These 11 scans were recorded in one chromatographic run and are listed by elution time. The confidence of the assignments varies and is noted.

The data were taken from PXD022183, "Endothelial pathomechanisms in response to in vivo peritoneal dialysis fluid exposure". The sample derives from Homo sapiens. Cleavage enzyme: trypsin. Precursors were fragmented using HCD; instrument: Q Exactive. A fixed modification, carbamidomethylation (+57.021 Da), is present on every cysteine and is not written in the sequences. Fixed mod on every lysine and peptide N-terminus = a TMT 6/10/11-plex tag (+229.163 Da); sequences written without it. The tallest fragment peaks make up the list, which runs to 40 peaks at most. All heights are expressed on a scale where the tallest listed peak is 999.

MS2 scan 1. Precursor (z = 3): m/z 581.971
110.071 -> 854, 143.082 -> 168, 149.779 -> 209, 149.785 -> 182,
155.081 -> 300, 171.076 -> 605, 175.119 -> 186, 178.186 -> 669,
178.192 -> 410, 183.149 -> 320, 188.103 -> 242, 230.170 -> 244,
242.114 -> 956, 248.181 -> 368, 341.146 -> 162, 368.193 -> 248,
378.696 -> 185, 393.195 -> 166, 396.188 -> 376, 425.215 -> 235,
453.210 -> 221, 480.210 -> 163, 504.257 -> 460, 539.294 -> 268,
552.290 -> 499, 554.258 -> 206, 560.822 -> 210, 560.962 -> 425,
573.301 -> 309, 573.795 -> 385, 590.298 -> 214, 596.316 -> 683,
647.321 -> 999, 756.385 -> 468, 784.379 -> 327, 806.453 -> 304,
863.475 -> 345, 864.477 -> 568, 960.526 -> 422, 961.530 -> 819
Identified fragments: y1 (175.119), y5 (539.294), y6 (596.316), y8 (806.453), y9 (863.475), y10 (960.526), b4 (590.298), b5 (647.321), b6 (784.379), y4-17 (425.215), a6 (756.385), imm H (110.071), intact tag (230.170)
Sequence: DGTSGHPGPIGPP[Oxidation]GPR, 70%
Precursor neutral mass: 1742.891 Da

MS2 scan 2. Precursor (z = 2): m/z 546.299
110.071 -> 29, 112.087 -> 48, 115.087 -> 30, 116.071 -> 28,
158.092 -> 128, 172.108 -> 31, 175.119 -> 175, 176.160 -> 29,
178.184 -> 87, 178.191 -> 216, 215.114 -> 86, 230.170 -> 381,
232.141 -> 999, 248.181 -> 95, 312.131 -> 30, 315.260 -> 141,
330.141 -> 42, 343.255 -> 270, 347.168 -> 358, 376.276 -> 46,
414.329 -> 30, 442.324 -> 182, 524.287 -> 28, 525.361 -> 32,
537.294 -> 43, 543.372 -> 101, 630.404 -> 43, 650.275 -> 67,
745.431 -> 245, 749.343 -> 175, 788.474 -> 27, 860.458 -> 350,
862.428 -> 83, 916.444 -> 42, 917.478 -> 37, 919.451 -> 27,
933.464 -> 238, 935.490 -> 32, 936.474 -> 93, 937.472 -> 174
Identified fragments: y1 (175.119), y2 (232.141), y3 (347.168), y6 (650.275), y7 (749.343), b1 (343.255), b2 (442.324), b3 (543.372), b4 (630.404), b5 (745.431), b6 (860.458), b7 (917.478), y1-17 (158.092), y2-17 (215.114), y3-17 (330.141), b3-18 (525.361), a1 (315.260), a2 (414.329), parent-18^2 (537.294), imm R-17 (112.087), intact tag (230.170)
Sequence: IVTSDDGR, 99%
Intensity explained: 74%; Backbone bonds with an ion: 7 of 7; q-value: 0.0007; Precursor neutral mass: 1090.583 Da; Order not fixed by the main ion series: none

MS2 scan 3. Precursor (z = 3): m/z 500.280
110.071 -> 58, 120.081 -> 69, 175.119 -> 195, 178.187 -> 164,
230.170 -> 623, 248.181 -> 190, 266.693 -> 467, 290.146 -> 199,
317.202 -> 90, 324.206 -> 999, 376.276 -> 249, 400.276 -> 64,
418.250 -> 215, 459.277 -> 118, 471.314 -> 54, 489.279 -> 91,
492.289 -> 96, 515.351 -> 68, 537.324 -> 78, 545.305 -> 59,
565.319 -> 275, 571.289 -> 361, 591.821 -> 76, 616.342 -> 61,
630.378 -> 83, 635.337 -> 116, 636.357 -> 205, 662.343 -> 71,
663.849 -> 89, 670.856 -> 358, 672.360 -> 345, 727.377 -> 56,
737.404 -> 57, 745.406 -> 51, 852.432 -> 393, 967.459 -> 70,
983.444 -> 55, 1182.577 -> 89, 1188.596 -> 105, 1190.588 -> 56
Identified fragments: y1 (376.276), y2^2 (266.693), y3^2 (324.206), y8^2 (591.821), b1 (317.202), b2 (418.250), b3 (565.319), b4 (636.357), b5 (737.404), b6 (852.432), b7 (967.459), y2-17 (515.351), y3-17 (630.378), y4-17 (745.406), a3 (537.324), imm F (120.081), intact tag (230.170)
Sequence: STFATDDRK, 99%
Intensity explained: 57%; Backbone bonds with an ion: 8 of 8; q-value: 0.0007; Precursor neutral mass: 1497.818 Da; Order not fixed by the main ion series: none

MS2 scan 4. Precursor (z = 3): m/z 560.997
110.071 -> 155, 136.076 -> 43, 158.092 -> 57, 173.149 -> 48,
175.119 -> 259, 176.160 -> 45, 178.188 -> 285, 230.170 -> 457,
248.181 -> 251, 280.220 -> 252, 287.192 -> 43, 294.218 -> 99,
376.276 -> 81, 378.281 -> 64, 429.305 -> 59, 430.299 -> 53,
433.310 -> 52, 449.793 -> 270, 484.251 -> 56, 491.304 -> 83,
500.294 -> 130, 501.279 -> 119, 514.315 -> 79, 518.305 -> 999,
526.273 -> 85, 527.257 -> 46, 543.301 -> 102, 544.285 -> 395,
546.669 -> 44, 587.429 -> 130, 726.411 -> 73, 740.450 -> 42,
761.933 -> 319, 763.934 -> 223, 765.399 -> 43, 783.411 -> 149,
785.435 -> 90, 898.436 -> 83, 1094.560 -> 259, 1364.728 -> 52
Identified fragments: y2 (491.304), y4 (783.411), y5 (898.436), y7 (1094.560), b1 (587.429), b1^2 (294.218), b4^2 (449.793), b5^2 (514.315), y4-18 (765.399), imm Y (136.076), intact tag (230.170)
Sequence: KPVDEYKD, 99%
Intensity explained: 27%; Backbone bonds with an ion: 5 of 7; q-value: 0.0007; Precursor neutral mass: 1679.969 Da; Order not fixed by the main ion series: P2-V3, K7-D8

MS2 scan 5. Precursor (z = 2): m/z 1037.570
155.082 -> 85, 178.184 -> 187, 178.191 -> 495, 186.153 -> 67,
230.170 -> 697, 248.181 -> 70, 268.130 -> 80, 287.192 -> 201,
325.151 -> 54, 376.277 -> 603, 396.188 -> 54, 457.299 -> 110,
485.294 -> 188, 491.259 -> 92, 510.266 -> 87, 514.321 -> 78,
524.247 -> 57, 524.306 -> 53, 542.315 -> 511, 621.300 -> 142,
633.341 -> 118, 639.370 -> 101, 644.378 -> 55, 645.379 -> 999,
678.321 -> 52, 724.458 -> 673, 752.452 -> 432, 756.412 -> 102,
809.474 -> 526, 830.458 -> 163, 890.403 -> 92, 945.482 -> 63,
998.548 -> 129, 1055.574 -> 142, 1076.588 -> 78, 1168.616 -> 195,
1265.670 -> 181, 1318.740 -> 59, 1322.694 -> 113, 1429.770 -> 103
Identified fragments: y1 (376.277), y4 (645.379), y6 (830.458), y8 (998.548), y9 (1055.574), y10 (1168.616), y11 (1265.670), y11^2 (633.341), y12 (1322.694), b1 (287.192), b3 (485.294), b4 (542.315), b5 (639.370), b6 (752.452), b7 (809.474), b10 (1076.588), b14 (1429.770), y5-17 (756.412), b4-18 (524.306), a3 (457.299), a4 (514.321), a6 (724.458), int GP (155.082), int GPP[Oxidation] (268.130), int GPP[Oxidation]G (325.151), int P[Oxidation]GPAG (396.188), int P[Oxidation]GPAGQ (524.247), intact tag (230.170)
Sequence: GPTGPIGPP[Oxidation]GPAGQPGDK, 75%
Precursor neutral mass: 2073.125 Da

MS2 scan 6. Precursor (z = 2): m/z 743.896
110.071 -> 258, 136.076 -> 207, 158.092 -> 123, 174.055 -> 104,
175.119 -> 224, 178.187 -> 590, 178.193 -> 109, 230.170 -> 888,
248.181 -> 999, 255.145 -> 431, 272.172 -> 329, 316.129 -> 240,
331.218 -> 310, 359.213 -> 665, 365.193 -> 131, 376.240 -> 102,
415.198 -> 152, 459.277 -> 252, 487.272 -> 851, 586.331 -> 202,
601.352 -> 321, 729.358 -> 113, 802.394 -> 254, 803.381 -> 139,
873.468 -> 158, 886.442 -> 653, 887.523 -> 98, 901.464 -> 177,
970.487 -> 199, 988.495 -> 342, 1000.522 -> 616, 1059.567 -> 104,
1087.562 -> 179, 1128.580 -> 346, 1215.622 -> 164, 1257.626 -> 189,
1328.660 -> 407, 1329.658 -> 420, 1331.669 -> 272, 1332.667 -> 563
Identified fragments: y1 (175.119), y2 (272.172), y5 (586.331), y8 (1000.522), y9 (1128.580), b1 (359.213), b2 (487.272), b4 (802.394), b5 (901.464), b6 (988.495), b7 (1087.562), b8 (1215.622), y1-17 (158.092), y2-17 (255.145), y7-17 (886.442), b6-18 (970.487), a1 (331.218), a2 (459.277), a5 (873.468), a7 (1059.567), int PW[Dioxidation] (316.129), int PW[Dioxidation]V (415.198), int PW[Dioxidation]VSVQ (729.358), intact tag (230.170)
Sequence: EQPW[Dioxidation]VSVQPR, 90%
Intensity explained: 62%; Backbone bonds with an ion: 8 of 9; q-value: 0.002; Precursor neutral mass: 1485.777 Da; Order not fixed by the main ion series: P3-W4

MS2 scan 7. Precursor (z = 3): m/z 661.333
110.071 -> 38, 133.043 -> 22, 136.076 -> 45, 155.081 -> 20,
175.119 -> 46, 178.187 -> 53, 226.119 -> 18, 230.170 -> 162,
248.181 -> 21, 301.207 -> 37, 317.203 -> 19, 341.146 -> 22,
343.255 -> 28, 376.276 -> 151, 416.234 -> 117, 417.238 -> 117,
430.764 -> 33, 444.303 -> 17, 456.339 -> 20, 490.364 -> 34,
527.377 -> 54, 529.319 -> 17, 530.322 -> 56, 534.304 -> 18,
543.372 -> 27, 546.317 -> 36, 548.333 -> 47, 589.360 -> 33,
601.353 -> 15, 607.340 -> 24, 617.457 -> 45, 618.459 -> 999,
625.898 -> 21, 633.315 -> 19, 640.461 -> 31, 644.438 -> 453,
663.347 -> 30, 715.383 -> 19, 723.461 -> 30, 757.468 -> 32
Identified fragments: y1 (175.119), b1 (343.255), b2 (456.339), b3 (527.377), b4 (640.461), y4-64 (534.304), y5-64 (663.347), imm H (110.071), imm C(cam) (133.043), imm Y (136.076), intact tag (230.170)
Sequence: ILALCM[Oxidation]GNHELYM[Oxidation]R, 35%
Precursor neutral mass: 1980.977 Da

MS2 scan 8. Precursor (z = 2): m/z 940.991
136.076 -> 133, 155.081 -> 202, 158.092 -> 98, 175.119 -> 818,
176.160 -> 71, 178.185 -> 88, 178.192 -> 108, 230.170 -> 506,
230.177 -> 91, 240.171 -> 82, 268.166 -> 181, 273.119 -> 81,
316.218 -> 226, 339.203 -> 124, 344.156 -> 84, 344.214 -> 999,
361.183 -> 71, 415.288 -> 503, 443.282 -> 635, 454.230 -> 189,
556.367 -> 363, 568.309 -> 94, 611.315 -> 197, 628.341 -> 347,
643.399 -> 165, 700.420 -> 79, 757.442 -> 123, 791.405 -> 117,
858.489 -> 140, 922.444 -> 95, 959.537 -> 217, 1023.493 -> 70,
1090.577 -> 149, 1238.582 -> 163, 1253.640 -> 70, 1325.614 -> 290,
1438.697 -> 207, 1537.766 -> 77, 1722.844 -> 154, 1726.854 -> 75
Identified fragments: y1 (175.119), y3 (361.183), y6 (628.341), y7 (791.405), y8 (922.444), y9 (1023.493), y12 (1238.582), y13 (1325.614), y14 (1438.697), y15 (1537.766), b1 (344.214), b2 (443.282), b3 (556.367), b4 (643.399), b5 (700.420), b6 (757.442), b7 (858.489), b8 (959.537), b9 (1090.577), b10 (1253.640), y1-17 (158.092), y2-17 (273.119), y3-17 (344.156), y6-17 (611.315), a1 (316.218), a2 (415.288), int PG (155.081), int PGI (268.166), int PGIA (339.203), int PGIAD (454.230), imm Y (136.076), intact tag (230.170)
Sequence: NVLSGGTTMYPGIADR, 99%
Intensity explained: 91%; Backbone bonds with an ion: 12 of 15; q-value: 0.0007; Precursor neutral mass: 1879.967 Da; Order not fixed by the main ion series: P11-I13, A14-D15

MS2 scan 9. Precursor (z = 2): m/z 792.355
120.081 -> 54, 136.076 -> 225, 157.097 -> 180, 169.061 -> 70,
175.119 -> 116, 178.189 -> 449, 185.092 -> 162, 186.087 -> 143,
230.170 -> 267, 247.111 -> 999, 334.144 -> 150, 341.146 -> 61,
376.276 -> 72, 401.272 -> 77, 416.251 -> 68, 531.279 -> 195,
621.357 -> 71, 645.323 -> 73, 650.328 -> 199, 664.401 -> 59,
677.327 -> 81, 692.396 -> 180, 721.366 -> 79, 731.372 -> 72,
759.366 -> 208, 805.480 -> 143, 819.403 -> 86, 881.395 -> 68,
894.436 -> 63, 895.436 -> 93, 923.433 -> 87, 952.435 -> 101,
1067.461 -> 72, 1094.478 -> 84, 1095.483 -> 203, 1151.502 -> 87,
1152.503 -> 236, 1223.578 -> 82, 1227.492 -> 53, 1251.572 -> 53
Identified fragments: y2 (247.111), y3 (334.144), b1 (416.251), b2 (531.279), b3 (645.323), b4 (759.366), b7 (1094.478), b8 (1151.502), a4 (731.372), imm Y (136.076), intact tag (230.170)
Sequence: WDNNYGDGVSPM, 99%
Intensity explained: 42%; Backbone bonds with an ion: 8 of 11; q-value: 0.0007; Precursor neutral mass: 1582.695 Da; Order not fixed by the main ion series: Y5-D7, P11-M12

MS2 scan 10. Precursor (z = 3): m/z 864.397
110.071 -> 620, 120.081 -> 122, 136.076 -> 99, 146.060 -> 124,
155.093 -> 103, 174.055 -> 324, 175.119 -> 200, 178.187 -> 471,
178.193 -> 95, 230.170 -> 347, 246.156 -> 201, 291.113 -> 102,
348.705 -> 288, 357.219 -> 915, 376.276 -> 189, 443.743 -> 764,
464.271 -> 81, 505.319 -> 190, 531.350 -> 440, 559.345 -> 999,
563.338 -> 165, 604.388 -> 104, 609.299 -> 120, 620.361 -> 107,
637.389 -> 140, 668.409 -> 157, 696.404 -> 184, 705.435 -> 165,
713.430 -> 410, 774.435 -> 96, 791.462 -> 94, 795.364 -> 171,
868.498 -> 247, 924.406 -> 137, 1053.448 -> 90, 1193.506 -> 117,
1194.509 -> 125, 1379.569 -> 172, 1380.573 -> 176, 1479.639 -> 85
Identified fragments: no ion series assigned
Sequence: unidentified
Precursor neutral mass: 2590.169 Da

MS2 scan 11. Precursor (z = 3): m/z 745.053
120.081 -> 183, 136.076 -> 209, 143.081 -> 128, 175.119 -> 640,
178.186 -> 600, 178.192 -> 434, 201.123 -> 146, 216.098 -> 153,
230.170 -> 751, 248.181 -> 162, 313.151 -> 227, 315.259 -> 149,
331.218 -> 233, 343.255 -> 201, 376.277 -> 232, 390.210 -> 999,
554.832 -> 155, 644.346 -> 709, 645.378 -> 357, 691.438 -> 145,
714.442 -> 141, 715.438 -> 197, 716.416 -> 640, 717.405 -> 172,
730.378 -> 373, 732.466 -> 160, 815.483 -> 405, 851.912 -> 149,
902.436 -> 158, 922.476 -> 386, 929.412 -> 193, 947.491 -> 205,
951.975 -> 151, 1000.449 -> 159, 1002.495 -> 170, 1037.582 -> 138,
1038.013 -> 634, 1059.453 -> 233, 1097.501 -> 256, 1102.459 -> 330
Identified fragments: no ion series assigned
Sequence: unassigned
Precursor neutral mass: 2232.137 Da